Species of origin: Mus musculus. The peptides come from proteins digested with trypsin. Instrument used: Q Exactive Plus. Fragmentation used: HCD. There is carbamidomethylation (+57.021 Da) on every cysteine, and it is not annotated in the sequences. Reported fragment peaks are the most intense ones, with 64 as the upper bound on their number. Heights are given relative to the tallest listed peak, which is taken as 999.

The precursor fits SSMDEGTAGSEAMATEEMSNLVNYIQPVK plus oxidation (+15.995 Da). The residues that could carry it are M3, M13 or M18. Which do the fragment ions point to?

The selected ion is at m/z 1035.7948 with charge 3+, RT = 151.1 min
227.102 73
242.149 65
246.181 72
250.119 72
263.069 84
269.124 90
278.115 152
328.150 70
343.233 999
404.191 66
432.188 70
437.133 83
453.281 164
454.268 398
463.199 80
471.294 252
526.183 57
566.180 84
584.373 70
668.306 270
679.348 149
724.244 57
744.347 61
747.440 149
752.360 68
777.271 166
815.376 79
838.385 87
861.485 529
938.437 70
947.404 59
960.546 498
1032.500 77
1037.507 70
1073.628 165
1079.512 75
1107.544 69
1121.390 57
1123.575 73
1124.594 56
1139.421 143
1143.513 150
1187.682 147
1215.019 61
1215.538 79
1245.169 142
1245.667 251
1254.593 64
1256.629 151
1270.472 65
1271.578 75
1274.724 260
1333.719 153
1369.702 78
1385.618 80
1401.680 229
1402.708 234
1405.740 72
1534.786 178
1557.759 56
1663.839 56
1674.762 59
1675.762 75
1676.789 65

Site: M3. Peptide: SSM[+15.9949]DEGTAGSEAMATEEMSNLVNYIQPVK. On the basis of b4 at 437.133, b5 at 566.180 and b12 at 1139.421, the site that fits is M3, not M13. What is seen for b5 at 566.180, b12 at 1139.421 and y13 at 1534.786 fits M3 and does not fit M18.

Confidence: firm, 99%
Peak annotations: 242.149 [int IQ] | 246.181 [y2] | 250.119 [int NY-CO] | 263.069 [int M[+15.9949]D] | 278.115 [int NY] | 343.233 [y3] | 437.133 [b4] | 453.281 [y4-H2O] | 454.268 [y4-NH3] | 471.294 [y4] | 566.180 [b5] | 584.373 [y5] | 724.244 [b7] | 747.440 [y6] | 777.271 [b8-H2O] | 861.485 [y7] | 960.546 [y8] | 1073.628 [y9] | 1121.390 [b12-H2O] | 1139.421 [b12] | 1187.682 [y10] | 1270.472 [b13] | 1274.724 [y11] | 1405.740 [y12] | 1534.786 [y13] | 1663.839 [y14]